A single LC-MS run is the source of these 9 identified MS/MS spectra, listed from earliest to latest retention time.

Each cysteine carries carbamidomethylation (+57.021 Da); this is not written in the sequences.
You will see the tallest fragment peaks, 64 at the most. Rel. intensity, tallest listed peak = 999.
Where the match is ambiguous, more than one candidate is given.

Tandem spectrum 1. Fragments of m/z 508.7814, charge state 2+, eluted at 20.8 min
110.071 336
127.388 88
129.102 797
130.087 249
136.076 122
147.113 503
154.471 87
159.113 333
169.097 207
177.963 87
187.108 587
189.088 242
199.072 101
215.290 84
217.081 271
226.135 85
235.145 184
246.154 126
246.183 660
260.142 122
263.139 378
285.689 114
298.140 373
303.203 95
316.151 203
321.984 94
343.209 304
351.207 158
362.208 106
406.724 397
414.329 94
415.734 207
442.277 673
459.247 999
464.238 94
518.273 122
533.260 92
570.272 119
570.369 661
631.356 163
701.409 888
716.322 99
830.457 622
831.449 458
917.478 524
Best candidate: VSEMKVRPA, probability 99%
Peak identities:
159.113  a2
169.097  b2-H2O
187.108  b2
189.088  SE-CO internal
199.072  SE-H2O internal
217.081  SE internal
260.142  MK internal
285.689  y5^2+
298.140  b3-H2O
316.151  b3
343.209  y3
351.207  y6^2+
406.724  b7-H2O^2+
415.734  b7^2+
442.277  y4
459.247  y8^2+
570.369  y5
701.409  y6
830.457  b7
917.478  y8

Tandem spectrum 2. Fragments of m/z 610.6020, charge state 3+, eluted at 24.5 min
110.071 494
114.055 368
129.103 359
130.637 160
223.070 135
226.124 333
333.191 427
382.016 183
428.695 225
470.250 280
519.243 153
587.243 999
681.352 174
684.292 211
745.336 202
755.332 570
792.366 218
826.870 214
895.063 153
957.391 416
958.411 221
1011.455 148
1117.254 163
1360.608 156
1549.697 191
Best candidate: [Acetyl]-ADSRDPASDQM[Oxidation]QHWK, probability 99%
Peak identities:
110.071  immonium H
114.055  b1
129.103  y1-H2O
333.191  y2
428.695  y6-NH3^2+
470.250  y3
587.243  b5
684.292  b6
745.336  y5
755.332  b7
957.391  b9

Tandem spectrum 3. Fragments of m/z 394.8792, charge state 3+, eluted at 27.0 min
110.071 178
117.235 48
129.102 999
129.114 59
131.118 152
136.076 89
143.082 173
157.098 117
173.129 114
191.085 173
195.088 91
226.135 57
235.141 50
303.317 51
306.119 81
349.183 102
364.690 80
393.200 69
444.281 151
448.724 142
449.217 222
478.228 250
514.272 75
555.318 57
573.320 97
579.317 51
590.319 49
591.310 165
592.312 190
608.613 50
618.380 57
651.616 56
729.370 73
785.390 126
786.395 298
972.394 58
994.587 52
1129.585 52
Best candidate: GVLQGHLESSR, probability 99%
Peak identities:
110.071  immonium H
129.102  a2
129.114  immonium R
157.098  b2
195.088  GH internal
349.183  y3
364.690  y6^2+
393.200  y7^2+
478.228  y4
591.310  y5
785.390  y7

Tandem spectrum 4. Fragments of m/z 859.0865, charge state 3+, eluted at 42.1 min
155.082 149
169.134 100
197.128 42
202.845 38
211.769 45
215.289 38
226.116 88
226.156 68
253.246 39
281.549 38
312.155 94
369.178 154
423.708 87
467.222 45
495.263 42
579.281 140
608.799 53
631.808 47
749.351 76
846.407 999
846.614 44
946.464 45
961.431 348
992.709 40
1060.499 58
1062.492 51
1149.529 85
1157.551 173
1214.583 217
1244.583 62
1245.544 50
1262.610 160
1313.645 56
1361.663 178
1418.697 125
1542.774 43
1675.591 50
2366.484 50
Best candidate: AGSPTAPVHDESLVGPVDPSSGQQSR, probability 90%
Peak identities:
155.082  GP internal
169.134  PV-CO internal
197.128  PV internal
312.155  PVD internal
369.178  GPVD internal
423.708  y8^2+
467.222  b10^2+
579.281  y11^2+
631.808  b13^2+
749.351  y7
846.407  y8
961.431  y9
1060.499  y10
1062.492  b11
1149.529  b12
1157.551  y11
1214.583  y12
1244.583  b13-H2O
1262.610  b13
1313.645  y13
1361.663  b14
1418.697  b15

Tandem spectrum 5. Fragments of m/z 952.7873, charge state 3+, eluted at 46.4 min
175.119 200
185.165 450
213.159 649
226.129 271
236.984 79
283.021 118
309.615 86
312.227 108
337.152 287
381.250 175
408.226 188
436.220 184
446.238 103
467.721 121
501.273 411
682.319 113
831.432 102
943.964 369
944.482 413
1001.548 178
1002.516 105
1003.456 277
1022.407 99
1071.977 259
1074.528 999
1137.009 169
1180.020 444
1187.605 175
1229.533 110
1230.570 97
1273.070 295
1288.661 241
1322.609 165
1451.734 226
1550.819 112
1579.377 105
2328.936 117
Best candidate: VLVSVSEHTWTEQPEAESSQADRDR, probability 90%
Peak identities:
175.119  y1
185.165  a2
213.159  b2
312.227  b3
381.250  b4-H2O
467.721  y8^2+
1003.456  y17^2+
1071.977  y18^2+
1180.020  y20^2+
1229.533  y21^2+
1273.070  y22^2+
1322.609  y23^2+

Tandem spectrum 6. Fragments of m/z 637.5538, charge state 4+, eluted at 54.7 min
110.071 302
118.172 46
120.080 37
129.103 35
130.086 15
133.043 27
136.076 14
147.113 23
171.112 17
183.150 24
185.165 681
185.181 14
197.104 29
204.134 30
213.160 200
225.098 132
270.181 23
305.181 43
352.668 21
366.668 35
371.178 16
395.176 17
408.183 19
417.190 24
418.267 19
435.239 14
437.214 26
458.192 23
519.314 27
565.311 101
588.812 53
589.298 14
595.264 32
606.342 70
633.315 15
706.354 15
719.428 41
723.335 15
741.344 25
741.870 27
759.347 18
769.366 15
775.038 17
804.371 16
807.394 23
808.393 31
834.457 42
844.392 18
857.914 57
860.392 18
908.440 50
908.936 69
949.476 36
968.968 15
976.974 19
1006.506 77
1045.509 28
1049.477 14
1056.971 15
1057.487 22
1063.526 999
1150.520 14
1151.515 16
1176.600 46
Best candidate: HSPICHTTMAFLRDEADFRDK, probability 99%
Peak identities:
110.071  immonium H
120.080  immonium F
129.103  y1-H2O
130.086  y1-NH3
133.043  immonium C(cam)
147.113  y1
197.104  a2
225.098  b2
366.668  b6^2+
371.178  PIC internal
408.183  b7-H2O^2+
417.190  b7^2+
435.239  b4
565.311  y4
595.264  b5
706.354  y11^2+
741.870  y12^2+
775.038  y19^3+
807.394  y13^2+
857.914  y14^2+
908.440  y15^2+
908.936  y15^2+ isotope
976.974  y16^2+

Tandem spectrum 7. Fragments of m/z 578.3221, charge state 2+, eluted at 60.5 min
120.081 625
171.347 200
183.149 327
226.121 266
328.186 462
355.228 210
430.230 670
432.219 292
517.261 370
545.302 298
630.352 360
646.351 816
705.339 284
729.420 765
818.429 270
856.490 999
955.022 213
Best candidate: EGLPLTIAADR, probability 90%
Peak identities:
432.219  y4
545.302  y5
646.351  y6
856.490  y8

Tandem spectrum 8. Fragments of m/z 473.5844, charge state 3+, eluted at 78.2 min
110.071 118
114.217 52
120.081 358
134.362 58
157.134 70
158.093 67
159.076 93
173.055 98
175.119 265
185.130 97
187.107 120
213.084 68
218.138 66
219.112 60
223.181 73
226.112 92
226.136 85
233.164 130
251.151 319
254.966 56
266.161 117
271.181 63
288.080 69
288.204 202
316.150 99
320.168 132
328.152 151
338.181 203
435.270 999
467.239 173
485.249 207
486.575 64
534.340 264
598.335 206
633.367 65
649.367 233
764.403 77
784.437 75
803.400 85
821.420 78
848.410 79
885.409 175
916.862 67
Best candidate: LHSFLGDDVFLR, probability 99%
Peak identities:
110.071  immonium H
120.081  immonium F
158.093  y1-NH3
173.055  GD internal
175.119  y1
218.138  y3^2+
251.151  b2
271.181  y2-NH3
288.204  y2
320.168  b3-H2O
338.181  b3
435.270  y3
467.239  b4-H2O
485.249  b4
534.340  y4
598.335  b5
649.367  y5
764.403  y6
803.400  y7-H2O
821.420  y7
885.409  b8

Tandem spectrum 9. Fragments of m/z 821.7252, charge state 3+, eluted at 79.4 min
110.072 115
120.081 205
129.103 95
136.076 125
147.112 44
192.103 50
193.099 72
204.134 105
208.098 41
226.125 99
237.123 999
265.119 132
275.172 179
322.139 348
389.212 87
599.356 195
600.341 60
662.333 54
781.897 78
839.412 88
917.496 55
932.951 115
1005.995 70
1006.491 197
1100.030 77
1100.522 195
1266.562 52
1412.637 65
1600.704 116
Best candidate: TYGMFSVDFRDEVTSEPLNAGK, probability 90%
Peak identities:
120.081  immonium F
129.103  y1-H2O
136.076  immonium Y
147.112  y1
204.134  y2
237.123  a2
265.119  b2
275.172  y3
322.139  b3
389.212  y4
599.356  y6
781.897  y14^2+
839.412  y15^2+
1005.995  y18^2+
1100.030  y20^2+
1100.522  y20^2+ isotope

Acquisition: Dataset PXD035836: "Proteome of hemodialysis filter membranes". The sample was obtained from Homo sapiens. Proteins adsorbed to used hemodialysis filter membranes from end-stage renal disease patients were eluted with a chaotropic buffer and characterised by shotgun proteomics to define a core membrane-bound proteome. The design covers inter-patient variability (one dialyzer per patient, helixone versus standard polysulfone membranes) and intra-patient stability (four dialyzers of one patient over 10 days). Conditions of this sample: material: hemodialysis membrane eluate; clinical group: end stage renal disease; treatment: hemodialysis; extract: chaotropic buffer elution; time: day 9; method: Orbitrap Exploris 480 with FAIMS. Cleavage enzyme: trypsin. Which fragmentation method? HCD.